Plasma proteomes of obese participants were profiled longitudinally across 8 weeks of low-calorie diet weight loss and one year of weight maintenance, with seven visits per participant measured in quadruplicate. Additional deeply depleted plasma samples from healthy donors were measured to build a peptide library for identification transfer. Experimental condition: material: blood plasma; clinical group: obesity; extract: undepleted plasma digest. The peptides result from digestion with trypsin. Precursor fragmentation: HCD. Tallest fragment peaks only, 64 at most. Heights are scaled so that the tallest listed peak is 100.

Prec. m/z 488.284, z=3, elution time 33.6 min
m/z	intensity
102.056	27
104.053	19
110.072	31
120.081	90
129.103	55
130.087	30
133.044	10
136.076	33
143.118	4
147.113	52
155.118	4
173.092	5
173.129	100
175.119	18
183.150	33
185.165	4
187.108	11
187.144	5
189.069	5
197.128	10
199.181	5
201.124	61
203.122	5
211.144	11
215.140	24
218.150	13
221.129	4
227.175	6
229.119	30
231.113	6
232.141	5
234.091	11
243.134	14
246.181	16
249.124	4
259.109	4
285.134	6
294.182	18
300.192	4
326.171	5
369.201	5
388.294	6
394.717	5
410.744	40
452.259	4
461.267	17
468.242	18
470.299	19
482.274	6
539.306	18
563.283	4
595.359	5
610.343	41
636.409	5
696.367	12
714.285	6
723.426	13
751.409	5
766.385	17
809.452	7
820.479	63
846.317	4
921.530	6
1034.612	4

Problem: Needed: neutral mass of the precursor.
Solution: The neutral mass is 1461.830 Da, from (m/z − 1.00728) × 3.

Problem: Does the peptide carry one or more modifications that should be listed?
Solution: Nope.

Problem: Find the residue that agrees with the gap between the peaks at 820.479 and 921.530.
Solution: The observed gap, 101.051, agrees with the residue mass of threonine (T), 101.048.

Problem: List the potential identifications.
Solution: SLVELTPIAAVHGR 99%

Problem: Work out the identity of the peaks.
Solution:
102.056,imm. E
110.072,imm. H
173.129,a2+
175.119,y1+
201.124,b2+
232.141,y2+
300.192,b3+
369.201,y3+
410.744,y8++
452.259,y9-H2O++
461.267,y9++
539.306,y5+
610.343,y6+
723.426,y7+
820.479,y8+
921.530,y9+
1034.612,y10+

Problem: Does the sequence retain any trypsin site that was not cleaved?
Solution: The peptide contains none.

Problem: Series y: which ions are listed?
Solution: y1, y2, y3, y5, y6, y7, y8, y9 and y10.